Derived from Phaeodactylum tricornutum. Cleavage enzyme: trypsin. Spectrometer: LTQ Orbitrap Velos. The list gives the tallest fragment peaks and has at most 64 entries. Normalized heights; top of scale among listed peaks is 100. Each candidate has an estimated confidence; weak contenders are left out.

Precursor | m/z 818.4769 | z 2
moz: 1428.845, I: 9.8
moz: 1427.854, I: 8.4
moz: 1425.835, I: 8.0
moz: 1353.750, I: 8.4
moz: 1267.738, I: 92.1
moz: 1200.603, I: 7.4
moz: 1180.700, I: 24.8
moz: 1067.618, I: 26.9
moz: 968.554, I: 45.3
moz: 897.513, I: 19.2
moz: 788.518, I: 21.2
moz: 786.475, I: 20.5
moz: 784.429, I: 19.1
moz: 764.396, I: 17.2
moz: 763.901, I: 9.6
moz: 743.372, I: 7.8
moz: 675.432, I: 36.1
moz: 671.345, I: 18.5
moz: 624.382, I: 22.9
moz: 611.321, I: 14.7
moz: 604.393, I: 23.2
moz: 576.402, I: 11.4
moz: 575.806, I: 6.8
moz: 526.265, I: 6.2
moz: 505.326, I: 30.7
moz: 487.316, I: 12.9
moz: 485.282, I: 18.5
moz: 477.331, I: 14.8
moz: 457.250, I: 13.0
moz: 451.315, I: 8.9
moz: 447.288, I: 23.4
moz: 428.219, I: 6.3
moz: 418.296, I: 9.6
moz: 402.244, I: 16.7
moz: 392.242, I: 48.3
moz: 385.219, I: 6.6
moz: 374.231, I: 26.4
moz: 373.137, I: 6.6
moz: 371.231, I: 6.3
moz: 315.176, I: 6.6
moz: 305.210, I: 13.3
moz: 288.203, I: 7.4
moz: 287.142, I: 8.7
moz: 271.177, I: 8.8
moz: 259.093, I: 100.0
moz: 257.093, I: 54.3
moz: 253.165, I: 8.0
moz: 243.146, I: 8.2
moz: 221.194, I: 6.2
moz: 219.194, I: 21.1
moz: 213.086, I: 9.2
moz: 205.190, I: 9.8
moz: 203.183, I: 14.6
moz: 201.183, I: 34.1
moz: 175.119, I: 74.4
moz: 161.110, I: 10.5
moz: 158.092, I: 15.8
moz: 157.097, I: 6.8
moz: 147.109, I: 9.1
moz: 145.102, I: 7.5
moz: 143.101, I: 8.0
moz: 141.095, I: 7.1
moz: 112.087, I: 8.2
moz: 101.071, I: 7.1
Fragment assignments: 175.119: y1 +R; 288.203: y2 +L; 402.244: y4 +GG; 392.242: b1 +[iTRAQ8plex]-S; 505.326: b2 +L; 604.393: b3 +V; 675.432: b4 +A; 788.518: b5 +L; 158.092: y1-NH3; 271.177: y2-NH3; 385.219: y4-NH3; 485.282: y5-CH4SO; 671.345: y7-CH4SO; 784.429: y8-CH4SO; 897.513: y9-CH4SO; 968.554: y10-CH4SO; 1067.618: y11-CH4SO; 1180.700: y12-CH4SO; 487.316: b2-H2O; 477.331: a2; 576.402: a3; 786.475: precursor-CH4SO(2+); 112.087: R-NH3 immonium; 305.210: intact tag
Peptide call: [iTRAQ8plex]-SLVALIGEM[Oxidation]GGLR (99%)
Mods: an iTRAQ 8-plex tag on the N-terminus and oxidation on M9 | Chemical formula: C64[13C]7H126N19[15N]O21S | Theoretical neutral mass: 1634.9332 Da | Bonds covered: 8 of 12 | From protein: H15 domain-containing protein (PHATRDRAFT_50493, B7GE97) | Taxon: Phaeodactylum tricornutum | Order not shown by the fragments: I6-M9